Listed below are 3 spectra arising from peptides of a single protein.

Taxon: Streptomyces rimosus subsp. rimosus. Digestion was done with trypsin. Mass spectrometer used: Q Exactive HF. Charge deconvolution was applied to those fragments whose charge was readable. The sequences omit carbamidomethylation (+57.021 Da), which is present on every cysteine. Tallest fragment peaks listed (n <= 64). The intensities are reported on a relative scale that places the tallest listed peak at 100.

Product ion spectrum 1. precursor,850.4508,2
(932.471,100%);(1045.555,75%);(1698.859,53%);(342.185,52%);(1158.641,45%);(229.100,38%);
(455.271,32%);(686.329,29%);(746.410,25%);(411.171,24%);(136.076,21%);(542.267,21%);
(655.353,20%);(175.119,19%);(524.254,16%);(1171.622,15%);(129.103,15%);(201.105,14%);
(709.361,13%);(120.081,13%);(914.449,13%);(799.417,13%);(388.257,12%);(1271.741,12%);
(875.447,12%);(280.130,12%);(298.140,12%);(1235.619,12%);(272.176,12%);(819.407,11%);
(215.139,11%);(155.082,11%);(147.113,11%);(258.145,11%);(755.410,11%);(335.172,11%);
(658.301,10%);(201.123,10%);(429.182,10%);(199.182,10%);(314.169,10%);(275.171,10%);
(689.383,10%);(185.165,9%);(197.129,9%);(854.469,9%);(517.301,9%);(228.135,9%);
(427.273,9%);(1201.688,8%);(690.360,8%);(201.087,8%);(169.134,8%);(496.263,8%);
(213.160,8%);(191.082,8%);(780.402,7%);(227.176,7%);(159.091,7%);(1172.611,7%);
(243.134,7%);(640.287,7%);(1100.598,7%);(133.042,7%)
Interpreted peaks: 147.113 [y1 +K]; 275.171 [y2 +Q]; 388.257 [y3 +I]; 517.301 [y4 +E]; 689.383 [y6 +TA]; 746.410 [y7 +G]; 875.447 [y8 +E]; 932.471 [y9 +G]; 1045.555 [y10 +I]; 1158.641 [y11 +L]; 1271.741 [y12 +L]; 201.087 [b2 +EA]; 298.140 [b3 +P]; 429.182 [b4 +M]; 542.267 [b5 +L]; 655.353 [b6 +L]; 129.103 [y1-H2O]; 258.145 [y2-NH3]; 914.449 [y9-H2O]; 280.130 [b3-H2O]; 411.171 [b4-H2O]; 524.254 [b5-H2O]; 199.182 [int(LL-CO)]; 201.105 [int(PM-CO)]; 215.139 [int(EI-CO)]; 227.176 [int(LL)]; 229.100 [int(PM)]; 243.134 [int(EI)]; 342.185 [int(PML)]; 455.271 [int(PMLL)]
Candidate sequences:
- EAPMLLIGEGTAEIQK [99%]

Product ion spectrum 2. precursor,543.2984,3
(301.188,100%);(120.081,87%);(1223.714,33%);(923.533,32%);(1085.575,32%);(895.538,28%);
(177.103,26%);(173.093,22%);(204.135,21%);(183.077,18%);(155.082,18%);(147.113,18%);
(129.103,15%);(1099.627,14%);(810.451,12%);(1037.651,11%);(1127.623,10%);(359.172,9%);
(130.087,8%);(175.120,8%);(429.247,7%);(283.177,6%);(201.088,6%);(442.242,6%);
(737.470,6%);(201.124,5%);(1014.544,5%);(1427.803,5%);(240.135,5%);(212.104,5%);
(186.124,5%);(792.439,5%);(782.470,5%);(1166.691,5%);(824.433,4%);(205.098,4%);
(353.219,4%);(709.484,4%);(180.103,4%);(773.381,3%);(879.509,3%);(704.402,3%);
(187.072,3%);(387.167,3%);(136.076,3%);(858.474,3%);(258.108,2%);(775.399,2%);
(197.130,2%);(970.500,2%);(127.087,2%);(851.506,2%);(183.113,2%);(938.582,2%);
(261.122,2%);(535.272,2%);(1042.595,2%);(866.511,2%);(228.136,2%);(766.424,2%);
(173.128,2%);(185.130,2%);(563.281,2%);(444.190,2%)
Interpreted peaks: 147.113 [y1 +K]; 204.135 [y2 +G]; 301.188 [y3 +P]; 938.582 [y9]; 1037.651 [y10 +V]; 1166.691 [y11 +E]; 1223.714 [y12 +G]; 1427.803 [y14 +GF]; 201.088 [b2 +EA]; 258.108 [b3 +G]; 129.103 [y1-H2O]; 130.087 [y1-NH3]; 186.124 [y2-H2O]; 283.177 [y3-H2O]; 183.077 [b2-H2O]; 387.167 [b4-H2O]; 444.190 [b5-H2O]; 173.093 [a2]; 127.087 [int(PG-CO)]; 155.082 [int(PG)]; 177.103 [int(GF-CO)]; 187.072 [int(GE)]; 205.098 [int(GF)]; 442.242 [int(GEVR)]; 120.081 [F immonium]
Candidate sequences:
- EAGFGEVRPGLTIPGK [99%]

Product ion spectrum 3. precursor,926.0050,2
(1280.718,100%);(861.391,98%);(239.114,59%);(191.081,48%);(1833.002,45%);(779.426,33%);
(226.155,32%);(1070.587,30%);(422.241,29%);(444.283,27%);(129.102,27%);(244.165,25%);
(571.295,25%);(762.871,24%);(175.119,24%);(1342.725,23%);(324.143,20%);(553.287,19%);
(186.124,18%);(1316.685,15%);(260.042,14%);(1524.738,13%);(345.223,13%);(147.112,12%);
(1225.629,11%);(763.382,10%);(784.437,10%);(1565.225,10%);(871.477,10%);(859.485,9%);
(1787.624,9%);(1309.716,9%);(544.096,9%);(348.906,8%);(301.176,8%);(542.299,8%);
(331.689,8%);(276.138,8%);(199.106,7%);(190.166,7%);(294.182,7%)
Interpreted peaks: 147.112 [y1 +K]; 294.182 [y2 +F]; 422.241 [y3 +Q]; 871.477 [y7]; 1070.587 [y9 +AQ]; 1280.718 [y11 +PI]; 239.114 [b2 +HT]; 571.295 [b5 +FGK]; 1316.685 [b12]; 779.426 [b14(2+) +IQ]; 129.102 [y1-H2O]; 553.287 [b5-H2O]
Candidate sequences:
- HTFGKPIAQHQAIQFK [99%]

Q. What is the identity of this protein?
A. Acyl-CoA dehydrogenase (mmgC6, A0ABY3YV87).

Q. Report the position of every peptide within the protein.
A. EAGFGEVRPGLTIPGK (199-214), HTFGKPIAQHQAIQFK (286-301), EAPMLLIGEGTAEIQK (372-387).

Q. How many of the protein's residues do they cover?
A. 48 of 402 residues, which is 12%.